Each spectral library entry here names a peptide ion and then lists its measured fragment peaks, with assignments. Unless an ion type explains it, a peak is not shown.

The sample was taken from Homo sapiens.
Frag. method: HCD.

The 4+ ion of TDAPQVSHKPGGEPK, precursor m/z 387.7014
110.072	11	imm(H)
129.103	49	y(1)-H2O
147.113	11	y(1)
189.087	19	a(2)
217.082	42	b(2)
226.155	11	y(2)-H2O
244.166	82	y(2)
288.116	10	b(3)
292.655	37	y(6)(2+)
353.194	15	int. SHK
420.895	21	y(12)(3+)
425.235	10	y(8)(2+)
444.573	17	y(13)(3+)
468.750	16	y(9)(2+)
469.244	12	y(5)-H2O
584.307	100	y(6)
630.839	49	y(12)(2+)
712.406	14	y(7)
Probability correct: 0.99